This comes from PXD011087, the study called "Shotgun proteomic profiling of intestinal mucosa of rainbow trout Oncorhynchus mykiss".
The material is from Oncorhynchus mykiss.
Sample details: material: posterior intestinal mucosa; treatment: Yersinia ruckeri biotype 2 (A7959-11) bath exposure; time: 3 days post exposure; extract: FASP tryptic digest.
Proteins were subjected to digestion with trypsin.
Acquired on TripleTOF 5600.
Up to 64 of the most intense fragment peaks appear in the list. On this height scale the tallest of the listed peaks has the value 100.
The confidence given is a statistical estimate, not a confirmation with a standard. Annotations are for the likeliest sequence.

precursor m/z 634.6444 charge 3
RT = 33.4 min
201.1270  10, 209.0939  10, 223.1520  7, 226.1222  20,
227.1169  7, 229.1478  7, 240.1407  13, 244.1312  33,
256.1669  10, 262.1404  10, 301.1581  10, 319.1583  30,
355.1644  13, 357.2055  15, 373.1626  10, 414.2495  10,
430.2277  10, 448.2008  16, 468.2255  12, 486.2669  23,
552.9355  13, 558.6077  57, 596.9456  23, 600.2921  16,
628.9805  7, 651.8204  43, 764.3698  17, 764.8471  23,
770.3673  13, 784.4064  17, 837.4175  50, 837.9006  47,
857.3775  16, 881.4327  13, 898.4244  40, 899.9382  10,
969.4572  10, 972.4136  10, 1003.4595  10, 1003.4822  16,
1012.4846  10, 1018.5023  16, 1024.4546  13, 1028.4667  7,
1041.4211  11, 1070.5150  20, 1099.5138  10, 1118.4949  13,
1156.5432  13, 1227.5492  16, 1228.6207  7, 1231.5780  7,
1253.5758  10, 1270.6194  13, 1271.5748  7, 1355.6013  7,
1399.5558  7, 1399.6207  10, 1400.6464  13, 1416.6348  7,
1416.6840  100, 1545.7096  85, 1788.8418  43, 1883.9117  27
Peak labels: 262.1404 = y2, 319.1583 = y3, 448.2008 = y4, 1003.4822 = y9, 1118.4949 = y10, 1231.5780 = y11, 651.8204 = y12^2, 1416.6840 = y13, 1545.7096 = y14, 837.4175 = y15^2, 558.6077 = y15^3, 1788.8418 = y16, 596.9456 = y16^3, 600.2921 = b5, 784.4064 = b7, 244.1312 = y2-H2O, 1399.6207 = y13-NH3, 764.3698 = y14-H2O^2, 764.8471 = y14-NH3^2, 881.4327 = b8-H2O, 201.1270 = a2, 628.9805 = precursor-NH3^3
Best match: LDKENAIDRAEQAEGDK
Assignment confidence: 0.99
Also possible: n/a
PTMs: none; Precursor mass error: -0.7 ppm; Share of listed intensity explained: 54%; Bonds covered: 11 of 16; Precursor neutral mass: 1900.911 Da